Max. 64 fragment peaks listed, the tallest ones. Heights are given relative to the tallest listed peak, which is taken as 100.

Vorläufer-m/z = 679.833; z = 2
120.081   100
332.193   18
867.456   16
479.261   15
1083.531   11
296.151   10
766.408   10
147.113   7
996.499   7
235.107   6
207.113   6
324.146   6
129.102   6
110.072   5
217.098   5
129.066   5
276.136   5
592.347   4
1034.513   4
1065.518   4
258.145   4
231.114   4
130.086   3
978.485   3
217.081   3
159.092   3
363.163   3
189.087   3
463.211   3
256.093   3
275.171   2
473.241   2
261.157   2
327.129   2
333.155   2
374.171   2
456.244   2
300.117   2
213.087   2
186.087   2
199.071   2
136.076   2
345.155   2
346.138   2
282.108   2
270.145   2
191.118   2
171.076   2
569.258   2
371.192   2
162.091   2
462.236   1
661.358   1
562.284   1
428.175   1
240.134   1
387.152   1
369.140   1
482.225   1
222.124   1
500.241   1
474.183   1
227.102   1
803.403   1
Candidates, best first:
1) GAFSETSSLFGQK (prob. 99%)
Modifications: none
Calculated mass: 1357.6514 Da
Intensity explained: 76%
Residues the ladder does not order: G1-A2
Interpreted peaks: immonium F 120.08; b2 129.07; y1-H2O 129.10; y1-NH3 130.09; y1 147.11; int(TS-H2O) 171.08; int(GQ) 186.09; int(TS) 189.09; int(SE-H2O) 199.07; int(FS-CO) 207.11; int(SE) 217.08; int(FS-H2O) 217.10; int(FS) 235.11; y2-NH3 258.15; int(LF) 261.16; y2 275.17; b3 276.14; y3 332.19; int(FGQ) 333.16; b4-H2O 345.16; b4 363.16; y4-NH3 462.24; y4 479.26; y5 592.35; y7 766.41; y8 867.46; y9-H2O 978.49; y9 996.50; y10-H2O 1065.52; y10 1083.53

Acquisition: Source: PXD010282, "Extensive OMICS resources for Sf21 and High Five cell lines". The study's record names Spodoptera frugiperda and Trichoplusia ni. Sample conditions: strain: Sf21; material: cells; extract: tryptic peptides, high pH reversed-phase prefractionated; method: MaxQuant Andromeda peak list, HCD FTMS. Protein digestion was performed with trypsin. These are deconvoluted peaks, so an ion of higher charge, the precursor included, can appear at its 1+ m/z.